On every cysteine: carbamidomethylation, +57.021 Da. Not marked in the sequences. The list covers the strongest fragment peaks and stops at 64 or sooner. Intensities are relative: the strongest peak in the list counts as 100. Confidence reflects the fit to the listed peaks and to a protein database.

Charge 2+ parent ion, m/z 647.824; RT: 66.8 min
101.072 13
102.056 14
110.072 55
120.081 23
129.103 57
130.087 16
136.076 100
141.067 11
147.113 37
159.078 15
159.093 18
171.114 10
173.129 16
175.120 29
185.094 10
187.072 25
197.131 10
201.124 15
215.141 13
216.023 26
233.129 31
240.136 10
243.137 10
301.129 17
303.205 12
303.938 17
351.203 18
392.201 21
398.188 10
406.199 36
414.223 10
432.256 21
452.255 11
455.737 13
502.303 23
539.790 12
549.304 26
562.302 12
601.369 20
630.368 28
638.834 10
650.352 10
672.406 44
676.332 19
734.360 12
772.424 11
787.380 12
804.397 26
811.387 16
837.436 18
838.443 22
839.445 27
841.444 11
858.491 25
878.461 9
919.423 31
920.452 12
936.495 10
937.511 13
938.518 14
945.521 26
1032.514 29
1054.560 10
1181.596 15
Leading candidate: GEYSWAVAQGVK
Confidence in the match: near certain, 99%
Modified residues: none
Formula: C59H87N15O18
Monoisotopic mass: 1293.6354 Da
Bonds covered: 8 of 11
From protein: Lymphocyte antigen 75 (Ly75, Q60767)
Protein positions: 567-578
Species: Mus musculus
Measured neutral mass: 1293.633 Da
Stretches of unproven order: G1-E2, A8-Q9, G10-V11
Interpreted peaks:
- 101.072: imm. Q
- 102.056: imm. E
- 129.103: y1-H2O
- 130.087: y1-NH3
- 136.076: imm. Y
- 147.113: y1
- 159.078: a2
- 159.093: imm. W
- 187.072: b2
- 303.205: y3
- 502.303: y5
- 601.369: y6
- 672.406: y7
- 858.491: y8
- 945.521: y9

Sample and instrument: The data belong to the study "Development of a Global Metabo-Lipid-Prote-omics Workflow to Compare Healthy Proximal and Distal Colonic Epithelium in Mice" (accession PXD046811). The sample was obtained from Mus musculus. Recorded for this sample: genotype: wild type; health: healthy. Digestion protease: trypsin. MS instrument: Q Exactive HF-X | fragmentation: HCD.